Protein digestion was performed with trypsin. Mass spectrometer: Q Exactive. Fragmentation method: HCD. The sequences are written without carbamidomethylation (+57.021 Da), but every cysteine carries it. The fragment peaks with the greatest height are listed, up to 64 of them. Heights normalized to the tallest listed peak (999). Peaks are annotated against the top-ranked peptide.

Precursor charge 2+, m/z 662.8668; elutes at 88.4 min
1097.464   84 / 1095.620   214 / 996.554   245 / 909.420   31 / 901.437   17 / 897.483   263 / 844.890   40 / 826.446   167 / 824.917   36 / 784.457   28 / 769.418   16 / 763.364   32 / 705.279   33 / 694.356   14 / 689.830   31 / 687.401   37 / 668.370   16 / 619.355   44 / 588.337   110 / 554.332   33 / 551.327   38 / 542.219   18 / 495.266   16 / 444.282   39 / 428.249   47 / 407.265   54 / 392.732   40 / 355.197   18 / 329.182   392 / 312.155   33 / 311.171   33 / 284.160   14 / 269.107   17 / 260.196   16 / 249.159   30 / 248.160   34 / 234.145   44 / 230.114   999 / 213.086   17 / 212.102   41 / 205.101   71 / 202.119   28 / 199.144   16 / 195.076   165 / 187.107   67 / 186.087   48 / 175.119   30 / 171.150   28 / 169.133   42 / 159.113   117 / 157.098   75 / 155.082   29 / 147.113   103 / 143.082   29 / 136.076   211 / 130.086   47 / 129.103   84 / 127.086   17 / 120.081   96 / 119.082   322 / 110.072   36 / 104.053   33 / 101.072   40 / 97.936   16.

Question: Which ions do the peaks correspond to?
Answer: 147.113 [y1+], 260.196 [y2+], 407.265 [y3+], 554.332 [y4+], 668.370 [y5+], 769.418 [y6+], 826.446 [y7+], 897.483 [y8+], 996.554 [y9+], 1095.620 [y10+], 230.114 [b2+], 329.182 [b3+], 428.249 [b4+], 129.103 [y1-H2O+], 130.086 [y1-NH3+], 212.102 [b2-H2O+], 213.086 [b2-NH3+], 311.171 [b3-H2O+], 312.155 [b3-NH3+], 901.437 [b9-NH3+], 202.119 [a2+], 171.150 [int VV-CO], 199.144 [int VV], 101.072 [imm Q], 120.081 [imm F]

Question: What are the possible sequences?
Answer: {"TQVVAGTNFFIK": 0.99}

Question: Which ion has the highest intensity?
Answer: m/z 230.114: b2+, the first 2 residues (TQ), charge 1+.

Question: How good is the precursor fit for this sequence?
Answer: Error +0.3 ppm vs. calculated m/z 662.8666.

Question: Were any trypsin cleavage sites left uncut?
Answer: None.